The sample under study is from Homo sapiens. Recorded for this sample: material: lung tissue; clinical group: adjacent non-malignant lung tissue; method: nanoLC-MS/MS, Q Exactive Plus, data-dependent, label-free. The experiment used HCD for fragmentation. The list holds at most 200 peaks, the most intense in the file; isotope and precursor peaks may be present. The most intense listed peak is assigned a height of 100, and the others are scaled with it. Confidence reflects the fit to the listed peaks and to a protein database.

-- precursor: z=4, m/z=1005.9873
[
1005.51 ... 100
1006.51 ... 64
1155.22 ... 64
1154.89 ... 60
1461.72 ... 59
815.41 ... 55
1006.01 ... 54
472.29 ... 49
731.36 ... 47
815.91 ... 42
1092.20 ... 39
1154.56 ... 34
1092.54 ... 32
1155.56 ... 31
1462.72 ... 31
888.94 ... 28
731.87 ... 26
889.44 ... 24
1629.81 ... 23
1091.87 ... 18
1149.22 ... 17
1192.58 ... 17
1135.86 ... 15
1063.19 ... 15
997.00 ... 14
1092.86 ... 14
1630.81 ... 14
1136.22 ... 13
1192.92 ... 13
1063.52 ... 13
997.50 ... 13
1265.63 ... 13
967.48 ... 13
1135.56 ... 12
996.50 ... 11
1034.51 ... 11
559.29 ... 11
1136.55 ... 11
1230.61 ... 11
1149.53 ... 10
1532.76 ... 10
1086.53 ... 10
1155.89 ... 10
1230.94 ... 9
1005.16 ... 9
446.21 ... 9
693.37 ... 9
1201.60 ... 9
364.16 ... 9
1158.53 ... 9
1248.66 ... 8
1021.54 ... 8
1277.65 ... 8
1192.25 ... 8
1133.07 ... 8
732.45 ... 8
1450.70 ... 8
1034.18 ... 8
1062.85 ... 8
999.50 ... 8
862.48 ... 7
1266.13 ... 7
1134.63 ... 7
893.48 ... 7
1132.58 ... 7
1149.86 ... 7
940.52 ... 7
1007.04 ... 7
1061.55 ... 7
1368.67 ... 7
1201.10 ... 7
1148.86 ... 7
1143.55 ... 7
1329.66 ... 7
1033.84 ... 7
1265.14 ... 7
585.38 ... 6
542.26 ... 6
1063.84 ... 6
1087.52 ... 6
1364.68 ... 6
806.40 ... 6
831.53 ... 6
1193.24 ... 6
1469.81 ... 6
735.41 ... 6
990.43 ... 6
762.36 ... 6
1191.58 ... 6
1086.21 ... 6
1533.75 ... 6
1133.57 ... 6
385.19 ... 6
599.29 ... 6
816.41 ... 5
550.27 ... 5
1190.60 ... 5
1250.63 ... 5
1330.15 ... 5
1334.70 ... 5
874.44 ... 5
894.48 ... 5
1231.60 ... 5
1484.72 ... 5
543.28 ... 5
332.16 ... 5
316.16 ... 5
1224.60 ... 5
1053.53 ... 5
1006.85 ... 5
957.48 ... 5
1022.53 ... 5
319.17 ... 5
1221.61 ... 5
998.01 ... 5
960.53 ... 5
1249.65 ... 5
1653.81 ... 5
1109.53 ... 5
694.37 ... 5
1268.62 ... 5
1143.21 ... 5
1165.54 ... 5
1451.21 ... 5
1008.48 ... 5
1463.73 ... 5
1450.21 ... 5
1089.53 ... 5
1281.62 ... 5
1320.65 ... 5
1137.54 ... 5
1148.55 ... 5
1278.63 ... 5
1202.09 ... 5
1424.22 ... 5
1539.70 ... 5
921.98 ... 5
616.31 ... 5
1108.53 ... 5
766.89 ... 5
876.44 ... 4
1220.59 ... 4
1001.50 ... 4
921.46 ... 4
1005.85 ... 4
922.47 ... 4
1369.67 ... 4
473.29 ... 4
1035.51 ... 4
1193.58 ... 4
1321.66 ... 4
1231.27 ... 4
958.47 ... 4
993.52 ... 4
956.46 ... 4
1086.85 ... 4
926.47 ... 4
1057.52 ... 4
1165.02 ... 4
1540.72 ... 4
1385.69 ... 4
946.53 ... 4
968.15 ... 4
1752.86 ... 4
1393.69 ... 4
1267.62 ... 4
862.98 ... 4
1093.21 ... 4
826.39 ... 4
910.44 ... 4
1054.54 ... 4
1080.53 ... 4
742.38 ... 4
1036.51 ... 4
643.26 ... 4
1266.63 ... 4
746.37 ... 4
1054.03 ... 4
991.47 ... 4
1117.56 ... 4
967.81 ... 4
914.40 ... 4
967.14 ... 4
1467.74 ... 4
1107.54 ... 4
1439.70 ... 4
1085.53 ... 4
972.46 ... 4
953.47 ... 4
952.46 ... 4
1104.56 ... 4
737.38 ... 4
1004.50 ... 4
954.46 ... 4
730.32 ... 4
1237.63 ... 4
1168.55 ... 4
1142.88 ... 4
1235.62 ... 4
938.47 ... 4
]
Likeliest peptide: SLMNLGMSSSLNQQGAHSALSSASTSSHNLQSIFNIGSR isolated at M+1, probability 80%
Observed mass: 4019.920 Da (M+1 peak)
Assignments: y34(3+) M+2 (1155.22) | y34(3+) M+1 (1154.89) | y32(3+) M+1 (1092.20) | y34(3+) (1154.56) | y32(3+) M+2 (1092.54) | y34(3+) M+3 (1155.56) | y32(3+) (1091.87) | y35(3+) M+1 (1192.58) | y35(3+) M+2 (1192.92) | y28(3+) M+1 (967.48) | y33(3+) (1135.56) | y30(3+) M+2 (1034.51) | b5 (559.29) | b4 (446.21) | y6 (693.37) | y23(2+) M+1 (1201.60) | y11 (1248.66) | y9 (1021.54) | y35(3+) (1192.25) | y28(2+) M+1 (1450.70) | y30(3+) M+1 (1034.18) | y31(3+) (1062.85) | y10 (1134.63) | y8 (893.48) | y22(2+) (1132.58) | y23(2+) (1201.10) | y30(3+) (1033.84) | y25(2+) (1265.14) | b5-NH3 (542.26) | y35(3+) M+3 (1193.24) | b10-H2O (990.43) | b6-NH3 (599.29) | y16(2+) (874.44) | b3 (332.16) | y20(2+) (1053.53) | y3 (319.17) | y6 M+1 (694.37) | y28(2+) M+2 (1451.21) | y28(2+) (1450.21) | y26-NH3(2+) (1320.65) | y23(2+) M+2 (1202.09) | b6 (616.31) | precursor-NH3(4+) (1001.50) | y20(2+) M+2 (1054.54) | y21-NH3(2+) (1080.53) | y20(2+) M+1 (1054.03) | y28(3+) M+2 (967.81) | y28(3+) (967.14) | y18(2+) (953.47) | b7-NH3 (730.32)